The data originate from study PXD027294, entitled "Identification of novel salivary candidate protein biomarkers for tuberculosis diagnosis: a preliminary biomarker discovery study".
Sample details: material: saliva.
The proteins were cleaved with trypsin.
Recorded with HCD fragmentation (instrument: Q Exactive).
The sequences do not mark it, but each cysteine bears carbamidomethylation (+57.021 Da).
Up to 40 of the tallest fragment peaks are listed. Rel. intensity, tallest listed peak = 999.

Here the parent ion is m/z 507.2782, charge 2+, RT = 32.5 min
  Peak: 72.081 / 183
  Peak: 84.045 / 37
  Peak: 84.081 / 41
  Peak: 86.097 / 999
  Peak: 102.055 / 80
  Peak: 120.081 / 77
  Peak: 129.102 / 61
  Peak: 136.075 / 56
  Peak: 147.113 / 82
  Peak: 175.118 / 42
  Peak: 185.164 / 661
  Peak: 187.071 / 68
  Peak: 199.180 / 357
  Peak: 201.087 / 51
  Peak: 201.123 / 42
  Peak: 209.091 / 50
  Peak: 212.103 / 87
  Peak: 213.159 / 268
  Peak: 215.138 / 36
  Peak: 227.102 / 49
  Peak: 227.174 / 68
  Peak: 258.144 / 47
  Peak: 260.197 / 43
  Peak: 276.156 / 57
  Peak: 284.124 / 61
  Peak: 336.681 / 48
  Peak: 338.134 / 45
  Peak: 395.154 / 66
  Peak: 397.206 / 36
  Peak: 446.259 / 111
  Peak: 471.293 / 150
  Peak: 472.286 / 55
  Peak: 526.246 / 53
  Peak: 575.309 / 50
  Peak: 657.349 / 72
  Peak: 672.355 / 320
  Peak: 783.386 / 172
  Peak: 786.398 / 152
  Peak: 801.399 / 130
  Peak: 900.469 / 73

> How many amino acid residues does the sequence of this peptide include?
It contains 9 residues.

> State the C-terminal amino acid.
Lysine (K)

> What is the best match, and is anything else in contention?
LVEPEGLEK
Assignment confidence: 0.99

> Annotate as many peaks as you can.
72.08 = Imm-V | 84.05 = Imm-E-H2O | 84.08 = Imm-K-NH3 | 86.10 = Imm-L/I | 102.06 = Imm-E | 129.10 = y1-H2O | 147.11 = y1 | 185.16 = a2 | 187.07 = int(EG) | 209.09 = int(EP-H2O) | 213.16 = b2 | 227.10 = int(EP) | 258.14 = y2-H2O | 276.16 = y2 | 284.12 = int(PEG) | 336.68 = y6^2 | 397.21 = int(PEGL) | 446.26 = y4 | 575.31 = y5 | 672.36 = y6 | 783.39 = y7-H2O | 801.40 = y7 | 900.47 = y8